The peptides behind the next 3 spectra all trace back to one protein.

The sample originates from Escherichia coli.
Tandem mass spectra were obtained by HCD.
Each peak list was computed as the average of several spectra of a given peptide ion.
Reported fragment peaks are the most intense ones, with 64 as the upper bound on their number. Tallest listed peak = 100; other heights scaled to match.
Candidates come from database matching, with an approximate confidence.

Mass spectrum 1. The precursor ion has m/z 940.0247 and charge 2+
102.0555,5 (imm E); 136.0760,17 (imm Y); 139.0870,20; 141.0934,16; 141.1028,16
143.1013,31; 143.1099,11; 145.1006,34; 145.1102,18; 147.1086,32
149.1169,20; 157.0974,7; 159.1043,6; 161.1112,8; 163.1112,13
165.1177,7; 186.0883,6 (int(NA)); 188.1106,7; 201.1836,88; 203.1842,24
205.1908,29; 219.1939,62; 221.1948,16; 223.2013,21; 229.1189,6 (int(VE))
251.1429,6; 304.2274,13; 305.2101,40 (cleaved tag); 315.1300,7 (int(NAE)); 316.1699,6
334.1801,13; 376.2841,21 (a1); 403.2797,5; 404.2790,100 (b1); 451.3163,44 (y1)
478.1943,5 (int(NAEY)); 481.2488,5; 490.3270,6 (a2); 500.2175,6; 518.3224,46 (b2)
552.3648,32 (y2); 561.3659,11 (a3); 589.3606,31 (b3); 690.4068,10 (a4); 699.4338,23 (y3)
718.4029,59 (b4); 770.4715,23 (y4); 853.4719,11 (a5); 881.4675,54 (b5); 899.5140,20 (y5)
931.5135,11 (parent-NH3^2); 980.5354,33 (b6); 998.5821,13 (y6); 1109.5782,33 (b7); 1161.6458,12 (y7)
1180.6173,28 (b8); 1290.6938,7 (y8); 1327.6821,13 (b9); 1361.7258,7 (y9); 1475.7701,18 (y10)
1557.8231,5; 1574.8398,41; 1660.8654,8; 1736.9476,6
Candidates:
* [+304.2054]-VNAEYVEAFTK[+304.2054] | confident

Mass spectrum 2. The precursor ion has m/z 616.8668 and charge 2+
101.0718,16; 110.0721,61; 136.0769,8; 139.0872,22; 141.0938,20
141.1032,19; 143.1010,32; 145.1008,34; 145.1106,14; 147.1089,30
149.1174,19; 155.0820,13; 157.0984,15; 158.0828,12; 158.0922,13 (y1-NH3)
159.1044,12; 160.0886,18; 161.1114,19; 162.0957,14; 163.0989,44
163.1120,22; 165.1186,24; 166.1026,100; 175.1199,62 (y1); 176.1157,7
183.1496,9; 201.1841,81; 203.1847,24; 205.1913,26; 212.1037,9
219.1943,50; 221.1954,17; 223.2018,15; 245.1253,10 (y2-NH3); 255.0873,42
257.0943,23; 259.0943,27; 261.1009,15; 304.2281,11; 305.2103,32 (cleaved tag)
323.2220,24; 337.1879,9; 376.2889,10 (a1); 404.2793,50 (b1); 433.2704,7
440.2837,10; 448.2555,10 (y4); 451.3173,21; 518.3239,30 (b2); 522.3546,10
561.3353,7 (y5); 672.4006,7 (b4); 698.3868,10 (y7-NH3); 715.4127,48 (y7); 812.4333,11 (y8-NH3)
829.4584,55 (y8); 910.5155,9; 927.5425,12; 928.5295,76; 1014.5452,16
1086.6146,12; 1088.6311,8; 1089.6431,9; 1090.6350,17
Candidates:
* [+304.2054]-VNPGISVSR | confident

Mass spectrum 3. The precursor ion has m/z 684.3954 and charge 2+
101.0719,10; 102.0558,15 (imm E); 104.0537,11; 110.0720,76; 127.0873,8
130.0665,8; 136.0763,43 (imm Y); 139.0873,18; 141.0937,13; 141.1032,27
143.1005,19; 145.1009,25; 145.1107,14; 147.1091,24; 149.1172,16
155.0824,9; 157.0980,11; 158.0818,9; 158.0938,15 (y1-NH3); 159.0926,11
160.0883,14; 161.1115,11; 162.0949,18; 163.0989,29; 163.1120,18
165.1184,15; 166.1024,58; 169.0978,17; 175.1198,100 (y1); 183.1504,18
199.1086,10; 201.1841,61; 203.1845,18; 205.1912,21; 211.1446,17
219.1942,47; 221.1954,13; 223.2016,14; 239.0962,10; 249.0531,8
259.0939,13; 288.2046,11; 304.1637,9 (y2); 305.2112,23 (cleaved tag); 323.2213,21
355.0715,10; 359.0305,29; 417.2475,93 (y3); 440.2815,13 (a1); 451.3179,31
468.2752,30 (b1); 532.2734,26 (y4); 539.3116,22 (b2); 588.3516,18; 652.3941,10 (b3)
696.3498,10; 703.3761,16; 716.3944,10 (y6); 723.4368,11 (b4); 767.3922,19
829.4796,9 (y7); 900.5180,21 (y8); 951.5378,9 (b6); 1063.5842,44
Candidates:
* [+304.2054]-YAIALN[+0.9840]LER | confident

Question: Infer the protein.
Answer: ATP synthase subunit alpha (atpA, P0ABB0).

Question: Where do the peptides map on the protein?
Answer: YAIALNLER (60-68), VNAEYVEAFTK (304-314), VNPGISVSR (368-376).

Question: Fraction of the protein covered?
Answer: 29 out of 513 residues (6%).